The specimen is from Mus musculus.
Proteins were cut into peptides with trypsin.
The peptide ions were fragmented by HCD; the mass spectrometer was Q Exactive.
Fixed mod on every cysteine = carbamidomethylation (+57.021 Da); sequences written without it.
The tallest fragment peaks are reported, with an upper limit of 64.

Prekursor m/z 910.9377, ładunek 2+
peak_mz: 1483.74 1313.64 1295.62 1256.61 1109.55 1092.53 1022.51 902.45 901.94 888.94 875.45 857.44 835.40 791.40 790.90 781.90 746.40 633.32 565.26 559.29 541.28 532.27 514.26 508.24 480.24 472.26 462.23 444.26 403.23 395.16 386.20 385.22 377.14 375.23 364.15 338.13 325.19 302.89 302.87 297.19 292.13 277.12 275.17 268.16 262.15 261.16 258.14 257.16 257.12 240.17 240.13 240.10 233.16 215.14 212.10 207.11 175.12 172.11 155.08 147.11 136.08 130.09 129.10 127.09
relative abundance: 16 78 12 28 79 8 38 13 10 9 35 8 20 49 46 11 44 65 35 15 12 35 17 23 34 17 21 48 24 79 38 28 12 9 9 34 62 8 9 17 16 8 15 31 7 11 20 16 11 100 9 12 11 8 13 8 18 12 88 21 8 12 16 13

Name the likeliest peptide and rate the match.
[Gln->pyro-Glu]-QEPGLGFSFELTEQQK (0.99)

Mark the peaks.
internal PG-28 = 127.09, y1-18 = 129.10, y1-17 = 130.09, y1 = 147.11, internal PG = 155.08, internal LT = 215.14, internal QQ = 257.12, y2-18 = 257.16, y2-17 = 258.14, internal PGL = 268.16, y2 = 275.17, internal FE = 277.12, internal GFS = 292.13, internal PGLG = 325.19, b3 = 338.13, internal SFE = 364.15, b4-18 = 377.14, y3-18 = 385.22, y3-17 = 386.20, b4 = 395.16, y3 = 403.23, internal PGLGF = 472.26, a5 = 480.24, b5 = 508.24, y4-18 = 514.26, y4 = 532.27, internal PGLGFS = 559.29, b6 = 565.26, y5 = 633.32, y6 = 746.40, y14-18^2 = 781.90, y14^2 = 790.90, y14^2 M+1 = 791.40, y7-18 = 857.44, y7 = 875.45, y8 = 1022.51, y9 = 1109.55, y10 = 1256.61, y11-18 = 1295.62, y11 = 1313.64, y13 = 1483.74

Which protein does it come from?
Medium-chain specific acyl-CoA dehydrogenase, mitochondrial (Acadm, P45952), residues 31 to 46.